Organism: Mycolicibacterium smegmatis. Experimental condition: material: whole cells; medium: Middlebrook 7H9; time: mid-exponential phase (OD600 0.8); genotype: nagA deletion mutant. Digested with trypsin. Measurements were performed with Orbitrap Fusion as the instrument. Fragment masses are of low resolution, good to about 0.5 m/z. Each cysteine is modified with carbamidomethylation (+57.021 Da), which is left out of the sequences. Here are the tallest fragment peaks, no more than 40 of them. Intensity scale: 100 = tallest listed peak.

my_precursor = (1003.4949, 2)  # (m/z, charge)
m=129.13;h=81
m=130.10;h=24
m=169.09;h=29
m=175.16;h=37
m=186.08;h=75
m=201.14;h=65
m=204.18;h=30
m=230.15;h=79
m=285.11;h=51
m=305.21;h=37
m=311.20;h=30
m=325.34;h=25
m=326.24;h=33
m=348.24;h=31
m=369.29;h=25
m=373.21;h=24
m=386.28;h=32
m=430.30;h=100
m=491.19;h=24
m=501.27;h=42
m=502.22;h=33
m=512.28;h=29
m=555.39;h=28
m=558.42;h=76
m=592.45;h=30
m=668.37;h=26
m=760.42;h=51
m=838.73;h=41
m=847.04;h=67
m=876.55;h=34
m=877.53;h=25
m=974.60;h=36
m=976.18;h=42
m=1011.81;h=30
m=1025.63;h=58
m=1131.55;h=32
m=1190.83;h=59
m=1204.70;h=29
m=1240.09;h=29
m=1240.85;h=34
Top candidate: EAIPGGNTQITGQFTADSAK (highly likely)
Mods: none
Chemical formula: C85H136N24O32
Theoretical neutral mass: 2004.9752 Da
Mass error: -0.0 ppm
Bonds covered: 6 of 19
Protein match: Protein translocase subunit SecD (secD, A0QWJ2)
Precursor neutral mass: 2004.975 Da
Interpreted peaks:
m=129.13;h=81 y1-H2O
m=130.10;h=24 ?
m=169.09;h=29 ?
m=175.16;h=37 ?
m=186.08;h=75 ?
m=201.14;h=65 b2
m=204.18;h=30 ?
m=230.15;h=79 ?
m=285.11;h=51 ?
m=305.21;h=37 y3
m=311.20;h=30 ?
m=325.34;h=25 ?
m=326.24;h=33 ?
m=348.24;h=31 ?
m=369.29;h=25 ?
m=373.21;h=24 ?
m=386.28;h=32 ?
m=430.30;h=100 ?
m=491.19;h=24 y5
m=501.27;h=42 ?
m=502.22;h=33 ?
m=512.28;h=29 ?
m=555.39;h=28 ?
m=558.42;h=76 ?
m=592.45;h=30 y6
m=668.37;h=26 ?
m=760.42;h=51 ?
m=838.73;h=41 ?
m=847.04;h=67 y17++
m=876.55;h=34 ?
m=877.53;h=25 ?
m=974.60;h=36 ?
m=976.18;h=42 ?
m=1011.81;h=30 ?
m=1025.63;h=58 y10
m=1131.55;h=32 ?
m=1190.83;h=59 ?
m=1204.70;h=29 ?
m=1240.09;h=29 ?
m=1240.85;h=34 ?